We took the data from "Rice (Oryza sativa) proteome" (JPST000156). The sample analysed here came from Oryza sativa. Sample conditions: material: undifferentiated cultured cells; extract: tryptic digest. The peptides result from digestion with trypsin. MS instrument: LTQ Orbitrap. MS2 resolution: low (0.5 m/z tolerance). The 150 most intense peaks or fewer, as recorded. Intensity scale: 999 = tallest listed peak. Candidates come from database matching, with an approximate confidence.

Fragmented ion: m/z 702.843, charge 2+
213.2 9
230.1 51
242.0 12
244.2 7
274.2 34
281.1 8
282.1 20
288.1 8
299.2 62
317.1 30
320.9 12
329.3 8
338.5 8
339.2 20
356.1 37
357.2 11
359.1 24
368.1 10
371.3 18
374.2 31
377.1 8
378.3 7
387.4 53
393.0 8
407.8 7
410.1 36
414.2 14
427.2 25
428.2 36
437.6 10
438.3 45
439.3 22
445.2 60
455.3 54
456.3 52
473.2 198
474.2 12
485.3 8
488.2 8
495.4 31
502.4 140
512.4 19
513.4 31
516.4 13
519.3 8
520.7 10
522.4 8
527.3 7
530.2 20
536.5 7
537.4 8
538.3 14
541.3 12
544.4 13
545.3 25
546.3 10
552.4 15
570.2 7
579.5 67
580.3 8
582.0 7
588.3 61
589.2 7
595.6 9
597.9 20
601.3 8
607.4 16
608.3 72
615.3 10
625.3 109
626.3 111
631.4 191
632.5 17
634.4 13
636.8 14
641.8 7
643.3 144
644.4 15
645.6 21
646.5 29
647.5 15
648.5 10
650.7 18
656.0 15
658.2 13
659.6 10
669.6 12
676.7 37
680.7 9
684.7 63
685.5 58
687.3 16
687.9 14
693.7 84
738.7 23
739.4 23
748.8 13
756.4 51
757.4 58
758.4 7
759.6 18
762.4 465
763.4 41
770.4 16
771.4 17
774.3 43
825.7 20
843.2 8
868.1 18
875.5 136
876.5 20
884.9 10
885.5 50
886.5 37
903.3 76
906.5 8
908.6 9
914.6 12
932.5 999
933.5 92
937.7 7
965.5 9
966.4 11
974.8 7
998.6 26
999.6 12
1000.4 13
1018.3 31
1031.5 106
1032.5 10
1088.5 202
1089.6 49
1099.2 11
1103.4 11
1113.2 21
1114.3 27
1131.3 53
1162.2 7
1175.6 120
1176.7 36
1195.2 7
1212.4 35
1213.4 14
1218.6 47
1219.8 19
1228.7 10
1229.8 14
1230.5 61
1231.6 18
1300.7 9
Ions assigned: 274.2 y2, 387.4 y3, 502.4 y4, 631.4 y5, 762.4 y6, 875.5 y7, 438.3 y7(2+), 932.5 y8, 1031.5 y9, 1088.5 y10, 1175.6 y11, 588.3 y11(2+), 230.1 b2, 317.1 b3, 374.2 b4, 473.2 b5, 530.2 b6, 643.3 b7, 774.3 b8, 903.3 b9, 1018.3 b10, 1230.5 b12, 356.1 b4-18, 455.3 b5-18, 625.3 b7-18, 626.3 b7-17, 756.4 b8-18, 757.4 b8-17, 445.2 a5, 693.7 parent-18(2+), 474.2 b5 isotope, 632.5 y5 isotope, 644.4 b7 isotope, 758.4 b8-17 isotope, 763.4 y6 isotope, 876.5 y7 isotope, 933.5 y8 isotope, 1032.5 y9 isotope, 1089.6 y10 isotope, 1176.7 y11 isotope, 1231.6 b12 isotope
Putative peptide: NDSGVGLMEDIVR
ID confidence: 0.99
Other candidates: nothing close
PTMs: none
Chemical formula: C57H97N17O22S
Monoisotopic mass: 1403.6715 Da
Intensity explained: 68%
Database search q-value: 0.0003
Stretches of unproven order: N1-D2